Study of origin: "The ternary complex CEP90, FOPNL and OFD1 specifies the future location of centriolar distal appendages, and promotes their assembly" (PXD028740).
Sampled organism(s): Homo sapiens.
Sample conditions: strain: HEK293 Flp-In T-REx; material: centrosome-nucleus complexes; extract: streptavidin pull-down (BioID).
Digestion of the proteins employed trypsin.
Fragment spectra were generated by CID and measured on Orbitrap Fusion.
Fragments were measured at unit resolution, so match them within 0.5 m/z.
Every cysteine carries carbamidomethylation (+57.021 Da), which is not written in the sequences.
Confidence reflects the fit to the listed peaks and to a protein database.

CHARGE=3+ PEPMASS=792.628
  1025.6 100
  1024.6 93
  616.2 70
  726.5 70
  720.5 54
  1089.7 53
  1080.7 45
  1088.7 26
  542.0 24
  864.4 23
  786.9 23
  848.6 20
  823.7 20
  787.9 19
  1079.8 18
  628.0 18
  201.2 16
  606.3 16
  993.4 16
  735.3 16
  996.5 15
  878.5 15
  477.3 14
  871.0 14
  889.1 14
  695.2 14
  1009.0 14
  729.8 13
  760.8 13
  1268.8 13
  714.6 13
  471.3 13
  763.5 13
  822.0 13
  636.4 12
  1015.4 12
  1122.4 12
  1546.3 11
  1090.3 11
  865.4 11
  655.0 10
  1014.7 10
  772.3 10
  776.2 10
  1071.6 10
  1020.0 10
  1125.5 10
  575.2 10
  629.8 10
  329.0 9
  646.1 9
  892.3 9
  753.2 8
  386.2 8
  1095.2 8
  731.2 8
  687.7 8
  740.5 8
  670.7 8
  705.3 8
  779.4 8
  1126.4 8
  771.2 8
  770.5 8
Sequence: AEQGSEEEGEGEEEEEEGGESK with a sodium ion in place of a proton (+21.982 Da); the site is not settled (highly likely, 90%)
Taxon: Homo sapiens
Measured neutral mass: 2374.862 Da
Fragment annotation: 1024.6 y19^2 | 1088.7 y20^2 | 864.4 y8 | 786.9 prec-18^3 | 823.7 y15^2 | 628.0 b12^2 | 201.2 b2 | 606.3 y6 | 993.4 y9 | 735.3 y7 | 477.3 y5 | 1015.4 y19-18^2 | 1122.4 y10 | 865.4 y8 M+1 | 655.0 y12^2 | 1125.5 b11 | 386.2 b4 | 731.2 b7 | 1126.4 b11 M+1